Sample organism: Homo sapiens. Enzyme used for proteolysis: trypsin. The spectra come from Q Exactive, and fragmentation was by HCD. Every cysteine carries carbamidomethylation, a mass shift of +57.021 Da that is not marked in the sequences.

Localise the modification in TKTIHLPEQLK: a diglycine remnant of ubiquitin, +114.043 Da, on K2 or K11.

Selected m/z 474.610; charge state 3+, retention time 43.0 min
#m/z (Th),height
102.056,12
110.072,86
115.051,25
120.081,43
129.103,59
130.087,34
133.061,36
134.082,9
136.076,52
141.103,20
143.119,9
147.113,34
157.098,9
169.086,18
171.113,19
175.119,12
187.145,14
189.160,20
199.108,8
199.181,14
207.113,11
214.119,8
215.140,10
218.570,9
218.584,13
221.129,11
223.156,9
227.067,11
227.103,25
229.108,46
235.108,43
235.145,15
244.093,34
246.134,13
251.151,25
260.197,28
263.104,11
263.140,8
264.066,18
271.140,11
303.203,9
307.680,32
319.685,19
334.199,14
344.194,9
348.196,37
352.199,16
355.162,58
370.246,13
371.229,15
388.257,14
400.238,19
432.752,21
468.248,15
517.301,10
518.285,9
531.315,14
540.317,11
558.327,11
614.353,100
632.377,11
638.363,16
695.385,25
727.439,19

Localized to K2: TK(+114.04)TIHLPEQLK. The observation of y1 at 147.113, b5²⁺ at 348.196 and y5 at 614.353 is consistent with K2 and inconsistent with K11.

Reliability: 0.99
Marked peaks: [(147.11, "y1"), (260.20, "y2"), (388.26, "y3"), (517.30, "y4"), (614.35, "y5"), (307.68, "y5²⁺"), (727.44, "y6"), (432.75, "y7²⁺"), (344.19, "b2"), (558.33, "b4"), (695.39, "b5"), (348.20, "b5²⁺"), (638.36, "b10²⁺"), (129.10, "y1-H2O"), (130.09, "y1-NH3"), (370.25, "y3-H2O"), (371.23, "y3-NH3"), (214.12, "b3-H2O²⁺"), (540.32, "b4-H2O"), (352.20, "int TIH"), (355.16, "int PEQ"), (468.25, "int LPEQ"), (102.06, "immonium E"), (110.07, "immonium H")]